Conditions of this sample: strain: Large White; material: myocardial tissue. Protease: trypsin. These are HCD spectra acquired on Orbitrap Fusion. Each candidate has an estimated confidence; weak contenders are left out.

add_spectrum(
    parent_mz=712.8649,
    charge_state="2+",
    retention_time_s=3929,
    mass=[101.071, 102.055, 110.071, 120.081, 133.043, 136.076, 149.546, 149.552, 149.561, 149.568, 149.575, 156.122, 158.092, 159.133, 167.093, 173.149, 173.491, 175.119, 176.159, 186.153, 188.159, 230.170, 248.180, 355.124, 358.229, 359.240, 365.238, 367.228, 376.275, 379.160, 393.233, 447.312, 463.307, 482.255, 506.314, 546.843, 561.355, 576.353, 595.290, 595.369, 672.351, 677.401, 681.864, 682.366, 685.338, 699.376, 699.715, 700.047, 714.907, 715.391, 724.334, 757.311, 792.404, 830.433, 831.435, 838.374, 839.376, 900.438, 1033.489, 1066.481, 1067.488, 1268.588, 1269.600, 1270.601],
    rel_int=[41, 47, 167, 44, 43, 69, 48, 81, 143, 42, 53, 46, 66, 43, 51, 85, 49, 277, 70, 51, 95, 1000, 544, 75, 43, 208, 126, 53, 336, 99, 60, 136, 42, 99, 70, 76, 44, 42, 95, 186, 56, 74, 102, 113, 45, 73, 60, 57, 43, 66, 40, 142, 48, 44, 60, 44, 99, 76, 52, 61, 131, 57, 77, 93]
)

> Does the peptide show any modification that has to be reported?
Yes, it bears a TMT 6/10/11-plex tag on the N-terminus.

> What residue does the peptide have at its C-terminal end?
Arginine, i.e. R.

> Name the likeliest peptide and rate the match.
[+229.1629]-YSDENLDLAR (prob. 0.99)

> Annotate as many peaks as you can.
102.06 imm. E | 136.08 imm. Y | 158.09 y1-17 | 175.12 y1 | 230.17 whole tag | 359.24 y3 | 365.24 a1 | 393.23 b1 | 595.29 b3 | 724.33 b4 | 830.43 y7 | 838.37 b5 | 1066.48 b7

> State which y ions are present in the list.
y1, y3 and y7.